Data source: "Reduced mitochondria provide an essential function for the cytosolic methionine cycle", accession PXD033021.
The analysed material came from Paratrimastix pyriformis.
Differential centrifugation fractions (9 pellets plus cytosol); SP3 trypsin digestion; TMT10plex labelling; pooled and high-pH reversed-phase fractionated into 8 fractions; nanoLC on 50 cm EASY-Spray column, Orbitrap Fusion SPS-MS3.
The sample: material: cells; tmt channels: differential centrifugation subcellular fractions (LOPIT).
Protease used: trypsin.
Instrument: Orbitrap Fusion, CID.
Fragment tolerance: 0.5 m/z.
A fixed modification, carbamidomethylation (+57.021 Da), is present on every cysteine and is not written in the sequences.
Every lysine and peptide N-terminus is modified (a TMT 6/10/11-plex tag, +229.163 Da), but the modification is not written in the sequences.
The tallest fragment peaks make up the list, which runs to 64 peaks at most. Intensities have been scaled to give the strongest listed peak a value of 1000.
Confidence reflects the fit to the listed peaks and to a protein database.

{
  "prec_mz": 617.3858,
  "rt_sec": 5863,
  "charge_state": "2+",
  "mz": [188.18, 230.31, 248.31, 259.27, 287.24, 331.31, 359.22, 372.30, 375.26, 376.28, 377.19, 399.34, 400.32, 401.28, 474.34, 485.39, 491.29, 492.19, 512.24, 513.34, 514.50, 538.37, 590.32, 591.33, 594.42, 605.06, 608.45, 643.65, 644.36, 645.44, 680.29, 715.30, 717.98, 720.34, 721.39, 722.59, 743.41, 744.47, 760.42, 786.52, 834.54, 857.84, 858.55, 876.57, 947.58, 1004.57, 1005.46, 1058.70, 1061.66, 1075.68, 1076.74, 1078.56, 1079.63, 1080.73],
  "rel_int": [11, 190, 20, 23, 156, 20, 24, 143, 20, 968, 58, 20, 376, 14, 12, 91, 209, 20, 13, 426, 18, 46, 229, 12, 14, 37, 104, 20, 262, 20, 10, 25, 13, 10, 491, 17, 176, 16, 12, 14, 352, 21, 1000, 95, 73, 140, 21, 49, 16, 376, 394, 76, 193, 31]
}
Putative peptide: GLIMVDK
Estimated confidence: 0.99
Next best: none in contention
PTMs: only the fixed ones | Molecular formula: C50[13C]8H102N10[15N]2O14S | Monoisotopic mass: 1232.7568 Da | Mass error: +0.2 ppm | Bonds covered: 6 of 6 | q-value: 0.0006 | Residues the ladder does not order: none
Marked peaks: a1 = 259.27 | b1 = 287.24 | y1-NH3 = 359.22 | a2 = 372.30 | y1 = 376.28 | y1 M+1 = 377.19 | b2 = 400.32 | b2 M+1 = 401.28 | a3 = 485.39 | y2 = 491.29 | y2 M+1 = 492.19 | b3 = 513.34 | b3 M+1 = 514.50 | y3 = 590.32 | y3 M+1 = 591.33 | precursor-H2O(2+) = 608.45 | b4 = 644.36 | b4 M+1 = 645.44 | y4 = 721.39 | y4 M+1 = 722.59 | b5 = 743.41 | b5 M+1 = 744.47 | y5 = 834.54 | b6 = 858.55 | y6 = 947.58